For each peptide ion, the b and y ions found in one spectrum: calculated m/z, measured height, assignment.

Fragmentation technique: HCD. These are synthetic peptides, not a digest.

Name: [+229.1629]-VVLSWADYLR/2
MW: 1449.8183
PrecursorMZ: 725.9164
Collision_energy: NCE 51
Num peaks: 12
175.119 97 y_1
288.203 10 y_2
329.239 100 b_1
428.307 68 b_2
451.266 37 y_3
541.391 38 b_3
566.293 2 y_4
628.423 27 b_4
637.330 2 y_5
814.502 1 b_5
910.442 1 y_7
1000.567 3 b_7

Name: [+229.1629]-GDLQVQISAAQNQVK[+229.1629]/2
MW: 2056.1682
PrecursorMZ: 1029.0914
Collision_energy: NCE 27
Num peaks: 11
376.276 100 y_1
402.219 75 b_2
475.344 25 y_2
515.303 25 b_3
643.361 50 b_4
717.446 25 y_4
742.430 50 b_5
870.488 50 b_6
916.541 25 y_6
983.572 50 b_7
1074.610 50 y_8

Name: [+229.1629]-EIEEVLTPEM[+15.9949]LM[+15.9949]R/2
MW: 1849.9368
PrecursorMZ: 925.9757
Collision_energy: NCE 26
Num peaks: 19
175.119 17 y_1
359.213 44 b_1
435.238 5 y_3
472.297 38 b_2
582.274 19 y_4
601.339 43 b_3
730.382 44 b_4
808.369 64 y_6
829.450 65 b_5
909.417 56 y_7
942.535 90 b_6
1022.501 44 y_8
1043.582 100 b_7
1121.569 22 y_9
1250.612 22 y_10
1269.678 28 b_9
1379.655 23 y_11
1492.739 16 y_12
1676.832 6 b_12

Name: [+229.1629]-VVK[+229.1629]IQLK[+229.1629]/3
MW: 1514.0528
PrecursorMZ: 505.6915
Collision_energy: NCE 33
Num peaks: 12
329.239 82 b_1
376.276 42 y_1
393.286 53 b_3^2+
428.307 25 b_2
449.828 77 b_4^2+
489.360 45 y_2
513.857 96 b_5^2+
544.384 62 y_5^2+
570.399 41 b_6^2+
593.918 100 y_6^2+
617.418 33 y_3
730.502 18 y_4

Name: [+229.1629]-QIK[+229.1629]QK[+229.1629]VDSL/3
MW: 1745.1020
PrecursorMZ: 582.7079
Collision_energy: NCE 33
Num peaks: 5
358.229 100 b_1
414.789 67 b_3^2+
471.313 33 b_2
638.405 67 y_7^2+
694.948 67 y_8^2+

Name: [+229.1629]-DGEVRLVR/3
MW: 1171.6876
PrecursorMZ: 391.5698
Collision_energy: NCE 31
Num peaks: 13
175.119 26 y_1
272.190 2 y_4^2+
274.187 6 y_2
321.724 100 y_5^2+
345.197 8 b_1
387.271 15 y_3
393.719 11 b_5^2+
402.219 11 b_2
414.756 25 y_7^2+
450.261 6 b_6^2+
499.795 8 b_7^2+
531.261 50 b_3
630.330 3 b_4

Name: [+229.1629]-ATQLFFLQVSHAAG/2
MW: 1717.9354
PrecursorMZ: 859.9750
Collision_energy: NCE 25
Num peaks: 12
355.172 14 y_4
442.204 14 y_5
541.273 5 y_6
751.422 29 b_11^2+
786.940 100 b_12^2+
790.466 10 b_5
822.459 81 b_13^2+
937.534 10 b_6
1050.619 10 b_7
1178.677 10 b_8
1277.745 14 b_9
1364.778 10 b_10

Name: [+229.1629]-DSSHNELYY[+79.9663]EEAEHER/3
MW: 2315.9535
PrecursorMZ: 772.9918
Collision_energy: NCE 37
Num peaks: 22
175.119 19 y_1
304.162 4 y_2
328.664 29 b_4^2+
345.197 4 b_1
385.685 66 b_5^2+
441.220 15 y_3
450.206 100 b_6^2+
506.749 17 b_7^2+
519.261 23 b_3
570.263 8 y_4
588.280 6 b_8^2+
641.300 13 y_5
653.243 3 y_9^2+
656.320 14 b_4
709.785 2 y_10^2+
770.343 13 y_6
774.316 3 b_10^2+
899.406 20 b_6
1012.490 4 b_7
1142.415 18 y_8
1305.478 20 y_9
1418.583 6 b_9

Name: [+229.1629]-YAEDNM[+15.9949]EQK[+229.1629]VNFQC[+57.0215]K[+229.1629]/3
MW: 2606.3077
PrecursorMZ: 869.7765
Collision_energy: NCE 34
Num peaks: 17
376.276 44 y_1
393.234 56 b_1
464.271 22 b_2
536.306 44 y_2
593.313 33 b_3
664.365 33 y_3
691.405 11 y_7^2+
708.340 100 b_4
755.434 33 y_8^2+
792.392 22 b_9^2+
811.433 56 y_4
819.956 11 y_9^2+
822.383 22 b_5
841.927 11 b_10^2+
925.476 56 y_5
950.495 22 y_11^2+
1024.545 33 y_6

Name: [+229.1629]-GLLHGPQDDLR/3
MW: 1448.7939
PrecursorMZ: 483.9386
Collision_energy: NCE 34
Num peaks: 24
175.119 18 y_1
287.192 5 b_1
288.203 84 y_2
325.713 26 b_4^2+
354.224 20 b_5^2+
372.188 17 y_6^2+
400.276 35 b_2
400.698 6 y_7^2+
402.750 1 b_6^2+
403.230 9 y_3
466.779 6 b_7^2+
469.228 9 y_8^2+
513.360 100 b_3
518.257 12 y_4
524.293 10 b_8^2+
581.806 43 b_9^2+
582.312 23 y_10^2+
638.348 2 b_10^2+
646.315 16 y_5
650.419 23 b_4
707.440 10 b_5
743.368 27 y_6
800.390 46 y_7
937.449 2 y_8

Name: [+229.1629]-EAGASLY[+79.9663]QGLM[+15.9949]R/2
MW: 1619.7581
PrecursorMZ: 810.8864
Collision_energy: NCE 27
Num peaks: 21
175.119 84 y_1
322.154 14 y_2
359.213 100 b_1
430.250 52 b_2
435.238 13 y_3
487.271 28 b_3
492.260 13 y_4
558.308 75 b_4
620.318 7 y_5
645.341 27 b_5
758.425 36 b_6
863.348 14 y_6
1001.454 22 b_7
1063.464 28 y_8
1129.513 20 b_8
1134.501 11 y_9
1186.534 13 b_9
1191.523 25 y_10
1262.560 30 y_11
1299.618 21 b_10
1446.654 14 b_11